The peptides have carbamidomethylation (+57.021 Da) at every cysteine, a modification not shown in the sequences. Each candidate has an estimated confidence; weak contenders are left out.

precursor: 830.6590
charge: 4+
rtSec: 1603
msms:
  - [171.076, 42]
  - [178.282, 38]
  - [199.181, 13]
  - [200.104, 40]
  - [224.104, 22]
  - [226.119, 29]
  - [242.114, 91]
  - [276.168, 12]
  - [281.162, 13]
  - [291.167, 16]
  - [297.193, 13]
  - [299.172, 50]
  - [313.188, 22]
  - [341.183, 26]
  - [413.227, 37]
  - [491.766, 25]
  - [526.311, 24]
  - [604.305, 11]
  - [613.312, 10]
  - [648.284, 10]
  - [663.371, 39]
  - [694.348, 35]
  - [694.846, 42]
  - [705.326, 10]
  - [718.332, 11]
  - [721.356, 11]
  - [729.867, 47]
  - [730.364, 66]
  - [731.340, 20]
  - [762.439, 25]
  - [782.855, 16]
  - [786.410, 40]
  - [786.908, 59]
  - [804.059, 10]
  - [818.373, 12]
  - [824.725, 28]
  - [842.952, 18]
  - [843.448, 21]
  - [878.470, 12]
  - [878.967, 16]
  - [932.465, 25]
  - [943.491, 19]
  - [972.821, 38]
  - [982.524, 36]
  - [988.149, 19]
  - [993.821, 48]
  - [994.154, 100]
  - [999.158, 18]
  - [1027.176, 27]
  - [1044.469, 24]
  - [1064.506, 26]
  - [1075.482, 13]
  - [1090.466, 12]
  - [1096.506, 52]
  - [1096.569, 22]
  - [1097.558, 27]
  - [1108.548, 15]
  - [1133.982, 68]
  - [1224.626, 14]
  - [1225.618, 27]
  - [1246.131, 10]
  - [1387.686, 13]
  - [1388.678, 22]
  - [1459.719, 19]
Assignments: 276.168 (y2 +TR); 413.227 (y3 +H); 526.311 (y4 +L); 663.371 (y5 +H); 762.439 (y6 +V); 982.524 (y8 +GY); 491.766 (y8 2+); 1096.569 (y9 +N); 1224.626 (y10 +Q); 1387.686 (y11 +Y); 694.348 (y11 2+); 729.867 (y12 2+ +A); 786.410 (y13 2+ +L); 842.952 (y14 2+ +L); 878.470 (y15 2+ +A); 718.332 (b14 2+); 782.855 (b15 2+ +E); 818.373 (b16 2+ +A); 604.305 (y10-NH3 2+); 721.356 (y12-NH3 2+); 299.172 (int. GAIG); 694.846 (y11 2+ M+1); 730.364 (y12 2+ M+1); 786.908 (y13 2+ M+1); 843.448 (y14 2+ M+1); 878.967 (y15 2+ M+1)
Potential peptides:
1) EGAIGEGM(ox)VFKDANEALLAYQNGYVHLHTR (0.45)
2) EGAIGEGM(ox)VFKDANEAILAYQNGYVHLHTR (0.45)
The I/L forms fit the peaks equally well.

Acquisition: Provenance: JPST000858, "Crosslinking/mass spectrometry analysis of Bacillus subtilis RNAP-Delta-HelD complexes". Sample conditions: organism: Bacillus subtilis; material: purified RNA polymerase complex; genotype: RNAP from helD and rpoE (delta) deletion strain; treatment: HelD added; extract: SEC-enriched crosslinked peptides; fraction: SEC fraction 5. Peptides were produced with trypsin as the protease. Source instrument: Orbitrap Fusion Lumos.